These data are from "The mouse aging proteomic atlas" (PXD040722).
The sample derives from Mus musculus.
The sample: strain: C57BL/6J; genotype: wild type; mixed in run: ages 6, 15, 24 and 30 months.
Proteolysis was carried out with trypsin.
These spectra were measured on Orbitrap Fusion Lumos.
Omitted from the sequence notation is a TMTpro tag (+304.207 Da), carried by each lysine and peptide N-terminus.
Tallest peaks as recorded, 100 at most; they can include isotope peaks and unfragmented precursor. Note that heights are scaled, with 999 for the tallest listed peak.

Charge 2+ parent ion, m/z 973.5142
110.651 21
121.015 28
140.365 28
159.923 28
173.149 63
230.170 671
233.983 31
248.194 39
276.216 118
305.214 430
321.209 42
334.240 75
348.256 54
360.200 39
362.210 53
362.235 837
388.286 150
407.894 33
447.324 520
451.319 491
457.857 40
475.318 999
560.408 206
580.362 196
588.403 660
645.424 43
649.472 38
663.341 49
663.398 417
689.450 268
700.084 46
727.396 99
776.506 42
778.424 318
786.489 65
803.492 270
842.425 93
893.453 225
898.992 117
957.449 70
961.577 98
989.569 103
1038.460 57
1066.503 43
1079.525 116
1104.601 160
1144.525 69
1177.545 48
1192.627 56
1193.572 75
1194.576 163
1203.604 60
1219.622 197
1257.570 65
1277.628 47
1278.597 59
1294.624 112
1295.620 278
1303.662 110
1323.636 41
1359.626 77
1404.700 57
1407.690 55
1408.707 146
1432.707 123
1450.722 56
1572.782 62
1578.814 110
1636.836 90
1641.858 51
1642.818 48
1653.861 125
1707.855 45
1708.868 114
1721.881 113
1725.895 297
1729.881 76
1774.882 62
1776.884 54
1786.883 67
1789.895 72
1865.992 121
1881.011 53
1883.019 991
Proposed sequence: GIITNWDDM[+15.9949]EK - secure, 99%
Modified residues: oxidation on M9; Elemental formula: C73[13C]14H138N16[15N]4O27S; Calculated monoisotopic mass: 1945.0112 Da; Precursor error: +1.4 ppm; Bond coverage: 10 of 10; Peptide ends: one end was not made by the enzyme; Order not fixed by the main ion series: none
Matched peaks:
whole tag: 305.214
a1: 334.240
b1: 362.235
a2: 447.324
y1: 451.319
b2: 475.318
a3: 560.408
y2: 580.362
b3: 588.403
y3-CH4SO: 663.398
b4: 689.450
y3: 727.396
y4-CH4SO: 778.424
b5: 803.492
y4: 842.425
y5-CH4SO: 893.453
y5: 957.449
a6: 961.577
b6: 989.569
y6-CH4SO: 1079.525
b7: 1104.601
y7-CH4SO: 1193.572
b8: 1219.622
y7: 1257.570
y8-CH4SO: 1294.624